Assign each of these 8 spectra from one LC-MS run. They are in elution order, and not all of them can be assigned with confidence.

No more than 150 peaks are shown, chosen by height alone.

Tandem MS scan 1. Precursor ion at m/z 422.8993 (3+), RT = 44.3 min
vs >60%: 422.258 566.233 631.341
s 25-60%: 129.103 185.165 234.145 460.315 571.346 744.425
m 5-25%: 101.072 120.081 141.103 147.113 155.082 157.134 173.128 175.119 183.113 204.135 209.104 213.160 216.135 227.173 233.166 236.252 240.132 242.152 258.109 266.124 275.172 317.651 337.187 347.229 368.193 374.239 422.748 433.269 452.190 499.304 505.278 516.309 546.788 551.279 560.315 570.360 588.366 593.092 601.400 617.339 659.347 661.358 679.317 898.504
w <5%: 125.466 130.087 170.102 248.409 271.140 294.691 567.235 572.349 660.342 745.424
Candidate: AHGGENIQIISK (very high)
Modifications: none; Calculated monoisotopic mass: 1265.6728 Da
Peaks accounted for: 566.233 b6 | 460.315 y4 | 571.346 y5-NH3 | 234.145 y2 | 129.103 y1-H2O | 209.104 b2 | 147.113 y1 | 452.190 b5 | 347.229 y3 | 679.317 b7 | 216.135 y2-H2O | 101.072 imm Q | 570.360 y5-H2O | 266.124 b3 | 294.691 y5(2+) | 130.087 y1-NH3 | 572.349 y5-NH3 iso1 | 567.235 b6 iso1

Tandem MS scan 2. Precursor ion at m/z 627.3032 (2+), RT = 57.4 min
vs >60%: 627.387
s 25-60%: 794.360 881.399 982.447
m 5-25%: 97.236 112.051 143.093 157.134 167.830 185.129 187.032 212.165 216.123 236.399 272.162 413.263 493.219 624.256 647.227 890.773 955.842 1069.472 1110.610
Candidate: IASTSGLMASC[+57.0215]R (very high)
Modifications: carbamidomethylation on C11; Calculated monoisotopic mass: 1252.5904 Da
Peaks accounted for: 881.399 y8 | 794.360 y7 | 982.447 y9 | 185.129 b2 | 1069.472 y10 | 157.134 a2 | 624.256 y5 | 493.219 y4 | 272.162 b3

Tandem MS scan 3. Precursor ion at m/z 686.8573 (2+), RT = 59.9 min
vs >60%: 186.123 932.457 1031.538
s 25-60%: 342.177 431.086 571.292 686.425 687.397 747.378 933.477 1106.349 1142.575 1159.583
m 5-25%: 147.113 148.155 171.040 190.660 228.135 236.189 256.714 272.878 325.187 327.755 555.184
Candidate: NVQVANADLTEAK (high)
Modifications: none; Calculated monoisotopic mass: 1371.6994 Da
Peaks accounted for: 932.457 y9 | 186.123 a2 | 1031.538 y10 | 747.378 y7 | 342.177 b3 | 571.292 y11-H2O(2+) | 1159.583 y11 | 1142.575 y11-NH3 | 147.113 y1 | 228.135 int. VQ

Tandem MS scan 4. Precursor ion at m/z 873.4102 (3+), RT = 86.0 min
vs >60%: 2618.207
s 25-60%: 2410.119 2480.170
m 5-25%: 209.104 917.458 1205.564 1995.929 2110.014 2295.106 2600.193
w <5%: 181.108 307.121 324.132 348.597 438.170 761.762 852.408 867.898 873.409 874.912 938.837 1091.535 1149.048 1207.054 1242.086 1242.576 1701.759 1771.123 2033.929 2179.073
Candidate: HADNALTFGPRDGYADGWAQAGTAR (low)
Peaks accounted for: 2618.207 parent | 2410.119 y23 | 2295.106 y22 | 917.458 y9 | 2110.014 y20 | 209.104 b2 | 1205.564 y23(2+) | 1701.759 b16 | 181.108 a2 | 852.408 b8-H2O | 324.132 b3 | 438.170 b4 | 873.409 parent(3+)

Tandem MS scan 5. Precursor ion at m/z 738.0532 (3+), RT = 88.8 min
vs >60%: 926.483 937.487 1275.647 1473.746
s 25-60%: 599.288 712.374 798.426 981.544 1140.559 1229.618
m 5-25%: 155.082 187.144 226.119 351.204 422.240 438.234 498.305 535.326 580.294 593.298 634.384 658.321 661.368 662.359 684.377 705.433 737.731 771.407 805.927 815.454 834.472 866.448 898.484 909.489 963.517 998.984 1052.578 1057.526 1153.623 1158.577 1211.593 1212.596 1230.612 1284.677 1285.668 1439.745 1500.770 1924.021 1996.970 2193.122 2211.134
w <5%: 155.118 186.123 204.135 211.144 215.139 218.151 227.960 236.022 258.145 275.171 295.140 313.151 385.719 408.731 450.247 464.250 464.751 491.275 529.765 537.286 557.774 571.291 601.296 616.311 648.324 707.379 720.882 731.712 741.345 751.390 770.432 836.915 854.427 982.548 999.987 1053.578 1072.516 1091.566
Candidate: RQANELPGAPSQEEAVIAFGK (very high)
Modifications: none; Calculated monoisotopic mass: 2211.1284 Da
Peaks accounted for: 1275.647 y12 | 937.487 b9 | 712.374 b6 | 798.426 y16-H2O(2+) | 599.288 b5 | 909.489 a9 | 1500.770 y15 | 866.448 b8 | 422.240 y4 | 963.517 y9 | 535.326 y5 | 834.472 y8 | 226.119 int. PGA | 351.204 y3 | 684.377 a6 | 634.384 y6 | 705.433 y7 | 1091.566 y10 | 204.135 y2 | 295.140 int. PSQ-H2O | 537.286 y10-H2O(2+) | 186.123 y2-H2O | 313.151 int. PSQ | 408.731 y8-H2O(2+) | 616.311 b12-H2O(2+) | 571.291 a5
Likely also present: RLVEYHQMTAPLIGYYQK [z=3] - 275.171 y2 | 438.234 y3 | 498.305 b4 | 601.296 y4 | 658.321 y5 | 661.368 b5 | 771.407 y6 | 926.483 b7 | 981.544 y8 | 1052.578 y9 | 1057.526 b8 | 1153.623 y10 | 1158.577 b9 | 1229.618 b10 | 1439.745 b12

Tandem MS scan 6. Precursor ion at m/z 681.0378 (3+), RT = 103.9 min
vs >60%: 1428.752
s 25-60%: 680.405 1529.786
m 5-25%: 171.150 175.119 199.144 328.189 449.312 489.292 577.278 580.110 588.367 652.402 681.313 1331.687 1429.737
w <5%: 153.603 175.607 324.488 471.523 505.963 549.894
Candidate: VVEALTPDEADTVLVKWR (high)
Modifications: none; Calculated monoisotopic mass: 2040.0892 Da
Peaks accounted for: 1428.752 y12 | 1529.786 y13 | 171.150 a2 | 199.144 b2 | 1331.687 y11 | 489.292 y3 | 588.367 y4 | 328.189 b3 | 175.119 y1

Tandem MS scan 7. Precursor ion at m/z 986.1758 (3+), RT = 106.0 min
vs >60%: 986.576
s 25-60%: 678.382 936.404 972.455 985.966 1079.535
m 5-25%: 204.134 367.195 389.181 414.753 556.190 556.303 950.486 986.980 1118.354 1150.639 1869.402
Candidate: AIIGVMVESHLVEGNQSLESGQPLTYGK (low)
Peaks accounted for: 678.382 y6 | 1079.535 y10 | 950.486 y9 | 1150.639 b11 | 367.195 y3 | 204.134 y2

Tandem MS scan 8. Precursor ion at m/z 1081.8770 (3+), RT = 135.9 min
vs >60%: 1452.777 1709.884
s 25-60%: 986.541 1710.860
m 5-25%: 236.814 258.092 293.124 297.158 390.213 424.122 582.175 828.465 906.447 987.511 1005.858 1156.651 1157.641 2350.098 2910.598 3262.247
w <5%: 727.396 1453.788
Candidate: TVGTVSMDMLAVDLTPC[+57.0215]PQAGIGTPVELWGK (low)
Peaks accounted for: 1452.777 y14 | 1709.884 y16 | 986.541 y9 | 828.465 y7 | 1156.651 y11 | 258.092 int. PC[+57.0215] | 390.213 y3 | 297.158 int. PQA | 1453.788 y14 iso1

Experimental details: Sample origin: Salmonella enterica subsp. enterica serovar Typhimurium str. 14028S. Late-log cells lysed in 9.3 M urea; DTT reduction, iodoacetamide alkylation, LysC/trypsin digestion; nano-LC on PepMap C18 (50 cm, 180 min gradient) with Q Exactive Plus, data-dependent MS/MS, label-free quantification. Sample details: strain: 14028s (NCTC 12023); genotype: wild type; material: whole cell lysate; treatment: growth temperature 20 °C; medium: LB medium. Digestion of the proteins employed trypsin.